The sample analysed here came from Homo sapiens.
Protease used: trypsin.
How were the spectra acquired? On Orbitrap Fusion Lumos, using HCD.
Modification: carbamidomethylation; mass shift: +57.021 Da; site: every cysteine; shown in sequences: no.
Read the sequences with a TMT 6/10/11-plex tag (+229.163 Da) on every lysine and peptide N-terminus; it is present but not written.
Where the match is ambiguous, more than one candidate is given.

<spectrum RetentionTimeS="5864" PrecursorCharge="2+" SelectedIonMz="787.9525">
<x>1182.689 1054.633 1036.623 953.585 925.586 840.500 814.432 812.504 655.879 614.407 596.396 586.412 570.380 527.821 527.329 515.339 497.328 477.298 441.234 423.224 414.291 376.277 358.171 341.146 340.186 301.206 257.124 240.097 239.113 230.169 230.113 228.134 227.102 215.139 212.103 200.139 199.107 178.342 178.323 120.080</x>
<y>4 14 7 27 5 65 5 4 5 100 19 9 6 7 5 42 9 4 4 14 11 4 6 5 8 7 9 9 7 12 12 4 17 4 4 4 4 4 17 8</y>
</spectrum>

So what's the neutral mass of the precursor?
1573.890 Da, found by subtracting 1.00728 from the m/z and multiplying the difference by 2.

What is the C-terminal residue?
That is phenylalanine (F).

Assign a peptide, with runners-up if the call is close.
ALTVPELTQQVF [very high]

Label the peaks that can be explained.
F immonium 120.080, int. PE-CO 199.107, int. QV-CO 200.139, int. TQ-H2O 212.103, int. LT 215.139, int. PE 227.102, int. QV 228.134, int. TQ 230.113, cleaved tag 230.169, int. QQ 257.124, b1+ 301.206, int. PEL 340.186, int. TQQ 358.171, b2+ 414.291, int. PELT 441.234, b3-H2O+ 497.328, b3+ 515.339, a4+ 586.412, b4-H2O+ 596.396, b4+ 614.407, a6+ 812.504, b6+ 840.500, a7+ 925.586, b7+ 953.585, b8-H2O+ 1036.623, b8+ 1054.633, b9+ 1182.689

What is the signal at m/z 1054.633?
m/z 1054.633 is assigned as b8+, that is, the first 8 residues (ALTVPELT), charge 1+.